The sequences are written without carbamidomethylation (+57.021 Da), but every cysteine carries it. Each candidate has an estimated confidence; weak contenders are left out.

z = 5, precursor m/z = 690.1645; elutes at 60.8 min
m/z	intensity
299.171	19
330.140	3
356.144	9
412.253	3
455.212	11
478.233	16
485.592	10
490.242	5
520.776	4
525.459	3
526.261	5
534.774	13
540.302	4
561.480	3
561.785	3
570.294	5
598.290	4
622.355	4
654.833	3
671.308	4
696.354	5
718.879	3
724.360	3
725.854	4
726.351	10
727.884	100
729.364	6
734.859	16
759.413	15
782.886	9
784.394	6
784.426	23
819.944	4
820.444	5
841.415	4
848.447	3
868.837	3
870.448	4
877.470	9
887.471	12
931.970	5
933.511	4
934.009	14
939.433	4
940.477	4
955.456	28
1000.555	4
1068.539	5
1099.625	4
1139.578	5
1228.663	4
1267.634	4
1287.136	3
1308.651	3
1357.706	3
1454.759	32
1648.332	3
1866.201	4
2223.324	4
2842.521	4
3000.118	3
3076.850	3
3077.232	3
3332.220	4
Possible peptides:
- TNDRPSIGNLAGANSLLNALPEEVIQHTFNLK (99%)
Molecular formula: C150H244N44O49
Error: -2.7 ppm
Matched intensity: 80%
Backbone bonds with an ion: 19 of 31
Protein match: Glycinin G2 (GY2, P04405)
Location: 426-457
Order not fixed by the main ion series: T1-S6, G12-A13, N14-S15, L17-N18, T28-K32
Explained peaks:
727.884 → y12++
1454.759 → y12
955.456 → b9
784.426 → y13++
299.171 → internal NLA
734.859 → b15++
478.233 → b9++
759.413 → y6
534.774 → b10++
887.471 → y7
455.212 → internal PEEV
726.351 → b15-NH3++
485.592 → y12+++
782.886 → b16-NH3++
356.144 → internal PEE
784.394 → b7
1139.578 → b11
1068.539 → b10
526.261 → b10-NH3++
696.354 → internal PEEVIQ
931.970 → b19-NH3++
820.444 → y14++ M+1
570.294 → b11++
1267.634 → b13
1000.555 → y8
725.854 → b15-H2O++
1228.663 → y10
870.448 → y7-NH3
819.944 → y14++
622.355 → y5
940.477 → b19++
671.308 → b6
933.511 → y16++
1099.625 → y9
841.415 → b8
718.879 → y12-H2O++
1357.706 → y11
330.140 → internal GANS
412.253 → internal LLNA

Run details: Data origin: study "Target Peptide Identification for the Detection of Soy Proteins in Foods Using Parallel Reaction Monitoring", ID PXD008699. The biological material was derived from Glycine max. Sample details: material: seed (soy ingredient); extract: Tris-HCl urea DTT PVPP buffer, tryptic digest. Protease: trypsin. Acquisition details: instrument Q Exactive, fragmentation HCD.